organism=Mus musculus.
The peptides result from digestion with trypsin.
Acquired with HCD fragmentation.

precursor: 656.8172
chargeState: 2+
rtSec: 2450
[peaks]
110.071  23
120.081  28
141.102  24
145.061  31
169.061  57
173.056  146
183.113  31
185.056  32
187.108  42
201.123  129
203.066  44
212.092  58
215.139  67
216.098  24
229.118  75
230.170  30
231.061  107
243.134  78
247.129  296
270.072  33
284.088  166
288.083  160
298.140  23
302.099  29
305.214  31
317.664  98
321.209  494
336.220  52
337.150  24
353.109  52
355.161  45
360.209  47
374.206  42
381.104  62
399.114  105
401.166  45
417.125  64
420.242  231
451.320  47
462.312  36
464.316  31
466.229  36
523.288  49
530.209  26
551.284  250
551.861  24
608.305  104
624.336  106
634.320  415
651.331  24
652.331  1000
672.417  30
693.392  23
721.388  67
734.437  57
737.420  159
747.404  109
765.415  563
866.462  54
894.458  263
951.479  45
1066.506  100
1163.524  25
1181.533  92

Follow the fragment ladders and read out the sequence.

At charge 2+, a precursor m/z of 656.8172 gives a neutral mass of 1311.620 Da.

b fragments, read from the N-terminus, starting with one proton (1.007):
b1 420.242: +419.235 = D with the terminal +304.21
b2 551.284: +131.042 = M
b3 652.331: +101.047 = T
b4 765.415: +113.084 = L/I
b5 894.458: +129.043 = E
b6 951.479: +57.021 = G
b7 1066.506: +115.027 = D
b8 1181.533: +115.027 = D
MH+ less water exceeds the last b ion by 113.08, corresponding to L/I

The matching sequence is [+304.2071]-DMTLEGDDL, which has a calculated mass of 1311.619 Da. These steps cannot tell L from I.

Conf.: 99%
Ion assignments:
mz,ion
247.13,y2+ +DL
420.24,b1+ +[+304.2071]-D
551.28,b2+ +M
652.33,b3+ +T
765.42,b4+ +L
894.46,b5+ +E
951.48,b6+ +G
1066.51,b7+ +D
1181.53,b8+ +D
229.12,y2-H2O+
401.17,y4-H2O+
530.21,y5-H2O+
634.32,b3-H2O+
747.40,b4-H2O+
1163.52,b8-H2O+
523.29,a2+
624.34,a3+
737.42,a4+
866.46,a5+
145.06,internal GD-CO
173.06,internal GD
203.07,internal DD-CO
215.14,internal TL
231.06,internal DD
243.13,internal LE
284.09,internal EGD-H2O
288.08,internal GDD
302.10,internal EGD
417.13,internal EGDD
305.21,cleaved tag